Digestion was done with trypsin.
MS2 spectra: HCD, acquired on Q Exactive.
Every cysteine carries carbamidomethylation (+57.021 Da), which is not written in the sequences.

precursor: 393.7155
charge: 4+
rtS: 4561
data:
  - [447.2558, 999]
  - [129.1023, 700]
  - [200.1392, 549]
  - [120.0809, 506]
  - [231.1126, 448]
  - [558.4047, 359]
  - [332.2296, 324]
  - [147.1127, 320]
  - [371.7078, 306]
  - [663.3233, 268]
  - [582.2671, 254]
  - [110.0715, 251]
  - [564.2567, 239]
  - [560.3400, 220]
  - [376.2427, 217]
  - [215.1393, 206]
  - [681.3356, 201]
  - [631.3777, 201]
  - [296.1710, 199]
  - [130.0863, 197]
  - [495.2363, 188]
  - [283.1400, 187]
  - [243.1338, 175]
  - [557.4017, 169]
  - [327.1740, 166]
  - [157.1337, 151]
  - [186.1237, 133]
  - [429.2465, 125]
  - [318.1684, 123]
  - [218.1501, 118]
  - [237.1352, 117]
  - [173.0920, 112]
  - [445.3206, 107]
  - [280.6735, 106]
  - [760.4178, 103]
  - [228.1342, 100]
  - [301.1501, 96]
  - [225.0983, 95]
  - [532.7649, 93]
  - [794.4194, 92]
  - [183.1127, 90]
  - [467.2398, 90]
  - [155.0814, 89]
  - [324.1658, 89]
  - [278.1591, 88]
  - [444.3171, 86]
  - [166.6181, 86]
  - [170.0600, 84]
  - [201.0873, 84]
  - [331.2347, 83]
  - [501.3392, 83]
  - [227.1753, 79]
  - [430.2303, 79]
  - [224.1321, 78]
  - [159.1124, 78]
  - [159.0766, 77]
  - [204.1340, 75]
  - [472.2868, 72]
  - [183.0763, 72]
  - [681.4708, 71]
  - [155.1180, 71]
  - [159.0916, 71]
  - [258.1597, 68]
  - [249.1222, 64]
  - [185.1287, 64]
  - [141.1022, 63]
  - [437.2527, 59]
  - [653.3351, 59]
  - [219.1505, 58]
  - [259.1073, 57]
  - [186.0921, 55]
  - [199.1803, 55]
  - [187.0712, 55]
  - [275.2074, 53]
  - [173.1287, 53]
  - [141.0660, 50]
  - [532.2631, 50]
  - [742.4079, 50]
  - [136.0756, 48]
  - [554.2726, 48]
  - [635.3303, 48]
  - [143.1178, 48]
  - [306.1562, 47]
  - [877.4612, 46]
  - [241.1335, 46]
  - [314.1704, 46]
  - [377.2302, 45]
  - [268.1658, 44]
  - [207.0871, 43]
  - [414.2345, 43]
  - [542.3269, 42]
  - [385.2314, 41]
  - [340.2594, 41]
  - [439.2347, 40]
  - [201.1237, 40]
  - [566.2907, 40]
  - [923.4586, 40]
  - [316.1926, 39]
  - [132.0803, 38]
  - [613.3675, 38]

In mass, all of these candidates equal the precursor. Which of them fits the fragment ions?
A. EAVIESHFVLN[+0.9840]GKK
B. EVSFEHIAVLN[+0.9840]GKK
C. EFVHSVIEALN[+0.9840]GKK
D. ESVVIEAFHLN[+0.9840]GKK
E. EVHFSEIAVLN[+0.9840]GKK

Option: C; peptide: EFVHSVIEALN[+0.9840]GKK. b and y ions matched in the spectrum: 9 for A, 8 for B, 12 for C, 8 for D and 8 for E.

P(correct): 0.99
Fragment matches:
mz,ion
147.1127,y1
275.2074,y2
332.2296,y3
166.6181,y3++
447.2558,y4
224.1321,y4++
560.3400,y5
280.6735,y5++
631.3777,y6
316.1926,y6++
760.4178,y7
437.2527,y8++
129.1023,y1-H2O
130.0863,y1-NH3
429.2465,y4-H2O
430.2303,y4-NH3
742.4079,y7-H2O
371.7078,y7-H2O++
259.1073,b2-H2O
495.2363,b4-H2O
582.2671,b5-H2O
681.3356,b6-H2O
794.4194,b7-H2O
923.4586,b8-H2O
249.1222,a2
301.1501,internal-N[+0.9840]GK
306.1562,internal-VHS-H2O
314.1704,internal-IEA
324.1658,internal-VHS
414.2345,internal-LN[+0.9840]GK
110.0715,imm(H)
120.0809,imm(F)